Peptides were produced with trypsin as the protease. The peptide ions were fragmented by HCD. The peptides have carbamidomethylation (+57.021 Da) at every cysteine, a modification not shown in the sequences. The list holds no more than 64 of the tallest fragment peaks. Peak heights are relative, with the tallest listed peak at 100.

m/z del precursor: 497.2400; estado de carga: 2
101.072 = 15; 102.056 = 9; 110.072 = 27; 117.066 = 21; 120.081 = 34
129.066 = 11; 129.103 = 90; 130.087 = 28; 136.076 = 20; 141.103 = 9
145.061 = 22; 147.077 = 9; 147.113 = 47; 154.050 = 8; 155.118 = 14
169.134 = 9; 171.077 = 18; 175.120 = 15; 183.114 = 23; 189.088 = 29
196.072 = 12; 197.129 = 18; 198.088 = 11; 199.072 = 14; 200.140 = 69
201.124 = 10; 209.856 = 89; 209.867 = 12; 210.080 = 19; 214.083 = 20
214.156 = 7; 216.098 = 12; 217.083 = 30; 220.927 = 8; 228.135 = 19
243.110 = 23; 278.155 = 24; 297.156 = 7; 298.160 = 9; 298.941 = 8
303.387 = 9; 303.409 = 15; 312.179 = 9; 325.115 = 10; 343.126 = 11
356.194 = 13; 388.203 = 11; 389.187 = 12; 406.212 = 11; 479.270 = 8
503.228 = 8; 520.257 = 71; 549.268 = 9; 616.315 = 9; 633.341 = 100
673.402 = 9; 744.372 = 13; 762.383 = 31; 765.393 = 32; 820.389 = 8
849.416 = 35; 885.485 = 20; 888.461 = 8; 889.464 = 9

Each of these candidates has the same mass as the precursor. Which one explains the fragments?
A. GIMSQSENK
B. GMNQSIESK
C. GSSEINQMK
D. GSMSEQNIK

C, i.e. GSSEINQMK. Matched b and y ions: 2 for A, 1 for B, 8 for C and 3 for D.

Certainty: 0.99
Annotation:
147.113 → y1 +K
278.155 → y2 +M
406.212 → y3 +Q
520.257 → y4 +N
633.341 → y5 +I
762.383 → y6 +E
849.416 → y7 +S
145.061 → b2 +GS
129.103 → y1-H2O
130.087 → y1-NH3
388.203 → y3-H2O
389.187 → y3-NH3
503.228 → y4-NH3
616.315 → y5-NH3
744.372 → y6-H2O
214.083 → b3-H2O
343.126 → b4-H2O
117.066 → a2
356.194 → int INQ
101.072 → immonium Q
102.056 → immonium E